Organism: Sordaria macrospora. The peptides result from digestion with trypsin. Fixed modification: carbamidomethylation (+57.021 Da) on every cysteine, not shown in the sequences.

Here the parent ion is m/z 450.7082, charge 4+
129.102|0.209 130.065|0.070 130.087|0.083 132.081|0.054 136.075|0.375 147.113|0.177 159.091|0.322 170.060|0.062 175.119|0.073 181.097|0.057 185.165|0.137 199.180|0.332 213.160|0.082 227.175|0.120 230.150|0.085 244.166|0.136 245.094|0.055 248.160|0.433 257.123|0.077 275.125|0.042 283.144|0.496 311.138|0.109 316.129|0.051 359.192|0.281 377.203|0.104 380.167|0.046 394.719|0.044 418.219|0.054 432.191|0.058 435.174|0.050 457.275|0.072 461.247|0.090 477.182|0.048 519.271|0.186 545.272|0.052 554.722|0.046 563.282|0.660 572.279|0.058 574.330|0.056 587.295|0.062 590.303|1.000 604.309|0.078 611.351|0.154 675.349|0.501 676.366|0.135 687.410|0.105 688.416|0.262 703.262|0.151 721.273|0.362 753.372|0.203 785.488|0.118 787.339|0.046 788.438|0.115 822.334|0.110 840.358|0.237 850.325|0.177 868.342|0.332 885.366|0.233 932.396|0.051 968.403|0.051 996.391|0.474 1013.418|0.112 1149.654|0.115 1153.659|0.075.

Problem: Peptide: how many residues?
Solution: 14 amino acid residues.

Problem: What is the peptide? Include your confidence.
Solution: {"M(ox)PHHDSFQQLWETK": 0.99}

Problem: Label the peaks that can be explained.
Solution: 129.102: y1-H2O | 130.087: y1-NH3 | 147.113: y1 | 159.091: W immonium | 181.097: b2-CH4SO | 230.150: y2-H2O | 245.094: b2 | 248.160: y2 | 359.192: y3-H2O | 377.203: y3 | 477.182: internal-HHDS | 545.272: y4-H2O | 563.282: y4 | 676.366: y5 | 703.262: b6-H2O | 721.273: b6 | 850.325: b7-H2O | 868.342: b7 | 932.396: b8-CH4SO | 968.403: a8 | 996.391: b8

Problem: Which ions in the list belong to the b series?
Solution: b2, b6, b7 and b8.

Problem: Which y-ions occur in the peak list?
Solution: y1, y2, y3, y4 and y5.

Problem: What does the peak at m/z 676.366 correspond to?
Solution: The peak at m/z 676.366 comes from y5, that is, the last 5 residues (LWETK), charge 1+.